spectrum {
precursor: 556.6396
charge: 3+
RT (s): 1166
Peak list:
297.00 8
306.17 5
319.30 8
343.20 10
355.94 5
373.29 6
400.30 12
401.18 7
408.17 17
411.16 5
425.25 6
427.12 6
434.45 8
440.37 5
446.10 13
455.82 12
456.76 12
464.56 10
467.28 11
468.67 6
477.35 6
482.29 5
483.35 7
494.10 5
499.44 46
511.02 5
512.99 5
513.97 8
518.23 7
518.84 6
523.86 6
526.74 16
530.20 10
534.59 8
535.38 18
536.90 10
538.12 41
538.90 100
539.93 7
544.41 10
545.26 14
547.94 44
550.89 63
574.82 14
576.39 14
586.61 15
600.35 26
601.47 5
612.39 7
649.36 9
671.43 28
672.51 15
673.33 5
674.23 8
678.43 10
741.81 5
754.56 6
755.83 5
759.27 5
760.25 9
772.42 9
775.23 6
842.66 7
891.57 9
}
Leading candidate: RAIVTAM[Oxidation]HTATVGARP
Match confidence: very strong, 99%
Formula: C70H122N24O21S
Calculated mass: 1666.8937 Da
Precursor mass error: +2.0 ppm
Matched intensity: 29%
Bonds covered: 7 of 15
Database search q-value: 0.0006
Protein: Polysaccharide pyruvyl transferase domain-containing protein (L860_09280, A0A9X5LU03)
Location: 339-354
Protein's organism: Cutibacterium granulosum
Measured neutral mass: 1666.897 Da
Identified fragments: 343.20 (y3), 400.30 (y4), 600.35 (y6), 671.43 (y7), 772.42 (y8), 440.37 (b4), 612.39 (b6), 482.29 (y5-NH3), 576.39 (b11-H2O 2+), 499.44 (b9 2+ or y5), 550.89 (parent-H2O 3+), 601.47 (y6 iso1), 672.51 (y7 iso1)

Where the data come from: Origin (species): Cutibacterium granulosum DSM 20700. Digestion: trypsin. The spectra come from Orbitrap Fusion Lumos, and fragmentation was by CID. Fragment m/z values are accurate only to about 0.5.